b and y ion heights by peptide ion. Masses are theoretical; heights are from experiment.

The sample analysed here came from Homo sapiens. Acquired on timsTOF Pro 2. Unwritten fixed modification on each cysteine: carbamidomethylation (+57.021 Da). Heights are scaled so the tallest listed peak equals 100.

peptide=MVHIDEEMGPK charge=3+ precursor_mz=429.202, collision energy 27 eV
- 301.187: 99.0 [y(3)]
- 368.175: 58.2 [b(3)]
- 427.689: 51.0 [b(7)^2]
- 432.228: 93.8 [y(4)]
- 528.245: 93.8 [y(9)^2]
- 561.270: 100.0 [y(5)]
- 577.779: 71.1 [y(10)^2]
- 596.286: 64.9 [b(5)]
- 690.313: 51.9 [y(6)]
- 725.329: 39.4 [b(6)]
- 805.340: 89.9 [y(7)]
- 854.371: 52.9 [b(7)]
- 918.424: 51.9 [y(8)]

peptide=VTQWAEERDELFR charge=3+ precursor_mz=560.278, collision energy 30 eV
- 329.182: 48.0 [b(3)]
- 418.225: 58.3 [y(6)^2]
- 435.271: 19.8 [y(3)]
- 482.746: 33.0 [y(7)^2]
- 547.267: 47.8 [y(8)^2]
- 564.314: 34.0 [y(4)]
- 582.786: 81.5 [y(9)^2]
- 586.298: 44.1 [b(5)]
- 675.826: 74.7 [y(10)^2]
- 679.341: 27.7 [y(5)]
- 715.341: 55.7 [b(6)]
- 739.855: 100.0 [y(11)^2]
- 790.379: 66.7 [y(12)^2]

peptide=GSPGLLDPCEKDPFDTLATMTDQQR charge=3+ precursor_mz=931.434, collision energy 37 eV
- 412.219: 18.2 [b(5)]
- 431.236: 50.5 [y(3)]
- 440.203: 58.3 [y(7)^2]
- 525.303: 40.4 [b(6)]
- 546.263: 46.0 [y(4)]
- 640.301: 44.9 [y(11)^2]
- 640.330: 41.1 [b(7)]
- 647.311: 87.7 [y(5)]
- 757.353: 52.6 [b(14)^2]
- 778.351: 44.2 [y(6)]
- 865.391: 48.8 [b(16)^2]
- 879.399: 25.3 [y(7)]
- 883.923: 13.3 [y(15)^2]
- 921.933: 57.5 [b(17)^2]
- 950.436: 33.3 [y(8)]
- 957.451: 100.0 [b(18)^2]
- 1007.975: 46.3 [b(19)^2]
- 1063.520: 17.5 [y(9)]
- 1073.495: 47.0 [b(20)^2]
- 1076.985: 36.1 [y(18)^2]
- 1124.019: 40.0 [b(21)^2]
- 1134.499: 59.7 [y(19)^2]
- 1191.041: 43.8 [y(20)^2]
- 1279.595: 47.7 [y(11)]

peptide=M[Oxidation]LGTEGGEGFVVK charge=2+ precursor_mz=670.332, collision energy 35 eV
- 261.127: 38.0 [b(2)]
- 345.250: 94.5 [y(3)]
- 419.196: 65.5 [b(4)]
- 492.318: 87.5 [y(4)]
- 548.238: 39.5 [b(5)]
- 678.382: 90.0 [y(6)]
- 735.404: 91.5 [y(7)]
- 792.425: 94.0 [y(8)]
- 921.468: 13.0 [y(9)]
- 1022.515: 58.5 [y(10)]
- 1079.537: 100.0 [y(11)]

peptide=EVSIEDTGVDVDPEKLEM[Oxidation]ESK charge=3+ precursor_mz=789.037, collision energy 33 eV
- 639.265: 47.7 [y(5)]
- 660.821: 100.0 [y(11)^2]
- 796.380: 50.0 [y(14)^2]
- 904.417: 26.9 [y(16)^2]
- 1045.468: 37.7 [b(10)]
- 1068.996: 87.7 [y(19)^2]
- 1106.540: 58.4 [y(9)]

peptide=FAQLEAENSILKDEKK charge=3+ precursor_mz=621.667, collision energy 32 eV
- 219.113: 68.7 [b(2)]
- 275.208: 55.3 [y(2)]
- 347.171: 55.9 [b(3)]
- 404.250: 49.8 [y(3)]
- 519.277: 32.9 [y(4)]
- 537.811: 100.0 [y(9)^2]
- 589.298: 44.7 [b(5)]
- 637.851: 68.7 [y(11)^2]
- 647.372: 61.7 [y(5)]
- 660.335: 39.0 [b(6)]
- 702.372: 64.8 [y(12)^2]
- 758.914: 53.0 [y(13)^2]
- 760.456: 30.7 [y(6)]
- 789.378: 14.1 [b(7)]
- 822.944: 29.1 [y(14)^2]
- 858.462: 36.4 [y(15)^2]
- 858.944: 62.6 [b(15)^2]
- 873.540: 39.3 [y(7)]
- 1074.615: 31.3 [y(9)]
- 1203.658: 16.9 [y(10)]
- 1403.738: 24.9 [y(12)]